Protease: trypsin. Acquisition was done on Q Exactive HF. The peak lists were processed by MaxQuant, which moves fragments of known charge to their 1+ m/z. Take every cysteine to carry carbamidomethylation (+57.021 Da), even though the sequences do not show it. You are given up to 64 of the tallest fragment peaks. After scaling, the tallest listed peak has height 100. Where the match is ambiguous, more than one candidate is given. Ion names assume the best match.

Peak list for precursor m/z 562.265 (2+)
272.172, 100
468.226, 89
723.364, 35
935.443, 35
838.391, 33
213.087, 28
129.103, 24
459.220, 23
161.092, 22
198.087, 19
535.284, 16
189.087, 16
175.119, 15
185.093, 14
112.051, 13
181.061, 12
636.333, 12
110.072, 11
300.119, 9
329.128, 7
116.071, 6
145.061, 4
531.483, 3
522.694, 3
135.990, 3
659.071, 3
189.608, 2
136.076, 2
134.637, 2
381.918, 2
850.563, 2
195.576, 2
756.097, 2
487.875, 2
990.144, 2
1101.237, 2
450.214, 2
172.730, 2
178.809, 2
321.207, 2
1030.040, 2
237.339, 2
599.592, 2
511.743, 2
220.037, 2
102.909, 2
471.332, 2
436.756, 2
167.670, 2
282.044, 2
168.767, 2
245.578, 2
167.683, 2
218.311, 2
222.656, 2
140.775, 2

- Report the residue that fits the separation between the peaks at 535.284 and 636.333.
  Gap 101.049: threonine (T), residue mass 101.048.

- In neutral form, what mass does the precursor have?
  1122.515 Da, found by subtracting 1.00728 from the m/z and multiplying the difference by 2.

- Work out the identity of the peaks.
  y1 +R = 175.119 | y5 = 535.284 | y6 +T = 636.333 | y7 +S = 723.364 | y8 +D = 838.391 | y9 +P = 935.443 | y9++ = 468.226 | y10++ +S = 511.743 | b2 +TS = 189.087 | y9-H2O++ = 459.220 | a2 = 161.092 | internal SP = 185.093 | internal PD = 213.087 | internal SPD = 300.119

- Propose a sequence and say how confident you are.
  TSPDSTSSVSR
Assignment confidence: 99%
Next best: none

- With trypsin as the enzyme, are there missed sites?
  Zero missed sites.

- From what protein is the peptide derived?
  Shugoshin 2A (Sgo2a, Q7TSY8), residues 184 to 194.